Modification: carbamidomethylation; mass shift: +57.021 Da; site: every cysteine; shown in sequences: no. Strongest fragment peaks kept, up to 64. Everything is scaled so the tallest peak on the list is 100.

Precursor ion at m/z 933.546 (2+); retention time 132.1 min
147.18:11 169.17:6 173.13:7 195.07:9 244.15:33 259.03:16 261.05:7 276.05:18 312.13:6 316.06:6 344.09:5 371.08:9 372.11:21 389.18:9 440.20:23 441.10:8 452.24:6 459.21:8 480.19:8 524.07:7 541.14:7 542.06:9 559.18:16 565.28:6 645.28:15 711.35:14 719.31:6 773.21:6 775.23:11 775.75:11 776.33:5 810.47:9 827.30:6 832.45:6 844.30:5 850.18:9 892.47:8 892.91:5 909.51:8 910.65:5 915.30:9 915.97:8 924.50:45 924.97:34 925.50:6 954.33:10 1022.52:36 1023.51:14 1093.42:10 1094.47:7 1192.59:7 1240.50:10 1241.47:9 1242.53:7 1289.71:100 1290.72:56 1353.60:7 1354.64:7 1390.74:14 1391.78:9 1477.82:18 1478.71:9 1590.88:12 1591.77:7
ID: QM[+15.9949]LSTPGIIVVGTIPVPK (confidence 99%)
PTMs: oxidation on M2
Molecular formula: C85H148N20O24S
Matched intensity: 68%
Backbone bonds with an ion: 12 of 17
Order not shown by the fragments: Q1-M2, G7-I8, G12-I14, P15-V16
Assigned peaks:
- y1, 147.18
- y2, 244.15
- b2-17, 259.03
- b2, 276.05
- b3-18, 371.08
- b3-17, 372.11
- b3, 389.18
- y4, 440.20
- y4+i, 441.10
- b4-17, 459.21
- b5-18, 559.18
- y13^2, 645.28
- y7, 711.35
- y8, 810.47
- b8-17, 827.30
- b8, 844.30
- y9-17, 892.47
- y9, 909.51
- y9+i, 910.65
- parent-18^2, 924.50
- y10, 1022.52
- y10+i, 1023.51
- y12, 1192.59
- y13, 1289.71
- y13+i, 1290.72
- y14, 1390.74
- y14+i, 1391.78
- y15, 1477.82
- y15+i, 1478.71
- y16, 1590.88
- y16+i, 1591.77

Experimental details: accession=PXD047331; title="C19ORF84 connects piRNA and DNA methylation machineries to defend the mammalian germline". The origin of the sample is Mus musculus. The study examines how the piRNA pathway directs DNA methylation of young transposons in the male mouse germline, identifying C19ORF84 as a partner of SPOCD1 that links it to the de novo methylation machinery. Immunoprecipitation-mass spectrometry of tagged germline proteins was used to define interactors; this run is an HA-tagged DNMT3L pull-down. The peptides come from proteins digested with trypsin. MS/MS on Orbitrap Fusion Lumos, fragmentation by HCD. The fragment scans are low resolution (about ±0.5 m/z).